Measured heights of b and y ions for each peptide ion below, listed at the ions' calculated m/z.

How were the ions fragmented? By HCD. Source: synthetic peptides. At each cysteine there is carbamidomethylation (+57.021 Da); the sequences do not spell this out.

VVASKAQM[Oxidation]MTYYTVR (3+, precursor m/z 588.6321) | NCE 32
175.119/11 <y1>;
199.144/45 <b2>;
375.235/12 <y3>;
538.298/23 <y4>;
701.362/21 <y5>;
704.342/22 <y11^2>;
747.858/31 <y12^2>;
783.376/100 <y13^2>;
802.409/30 <y6>;
832.910/21 <y14^2>;
933.450/15 <y7>;
1080.485/18 <y8>;
1208.544/20 <y9>;
1279.581/29 <y10>

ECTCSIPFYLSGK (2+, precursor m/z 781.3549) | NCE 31
147.113/2 <y1>;
204.134/5 <y2>;
290.081/11 <b2>;
291.166/17 <y3>;
391.128/3 <b3>;
404.250/13 <y4>;
406.221/1 <y7^2>;
551.159/1 <b4>;
567.314/12 <y5>;
586.294/1 <y10^2>;
638.191/1 <b5>;
714.382/3 <y6>;
751.275/1 <b6>;
811.435/100 <y7>;
924.519/10 <y8>;
1011.551/16 <y9>;
1171.582/10 <y10>;
1272.629/10 <y11>

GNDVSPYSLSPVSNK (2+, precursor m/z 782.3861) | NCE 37
147.113/48 <y1>;
172.072/40 <b2>;
261.156/15 <y2>;
287.099/100 <b3>;
348.188/39 <y3>;
544.309/94 <y5>;
631.341/42 <y6>;
744.425/12 <y7>;
831.457/35 <y8>;
994.520/13 <y9>;
1091.573/31 <y10>;
1178.605/19 <y11>

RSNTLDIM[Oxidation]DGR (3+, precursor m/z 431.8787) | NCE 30
175.119/25 <y1>;
230.119/3 <b4^2>;
232.140/57 <y2>;
244.140/3 <b2>;
247.605/2 <y4^2>;
286.661/3 <b5^2>;
304.147/9 <y5^2>;
347.167/34 <y3>;
358.183/17 <b3>;
459.231/94 <b4>;
494.203/55 <y4>;
572.315/16 <b5>;
607.287/18 <y5>;
687.342/100 <b6>;
722.314/33 <y6>;
800.426/9 <b7>

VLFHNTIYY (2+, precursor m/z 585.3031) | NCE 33
182.081/93 <y1>;
213.160/11 <b2>;
345.145/83 <y2>;
356.692/6 <b6^2>;
360.228/2 <b3>;
497.287/21 <b4>;
611.330/29 <b5>;
712.378/100 <b6>;
825.462/45 <b7>;
988.525/11 <b8>

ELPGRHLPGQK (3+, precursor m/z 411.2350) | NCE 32
147.113/16 <y1>;
243.134/7 <b2>;
271.668/1 <y5^2>;
275.171/6 <y2>;
332.193/19 <y3>;
340.198/1 <y6^2>;
345.688/1 <b6^2>;
397.208/1 <b4>;
402.230/1 <b7^2>;
418.248/1 <y7^2>;
429.246/86 <y4>;
446.759/12 <y8^2>;
479.267/1 <b9^2>;
495.286/100 <y9^2>;
542.330/5 <y5>;
551.828/2 <y10^2>;
553.309/2 <b5>;
679.389/2 <y6>;
690.368/3 <b6>;
803.452/1 <b7>;
835.490/1 <y7>;
892.511/2 <y8>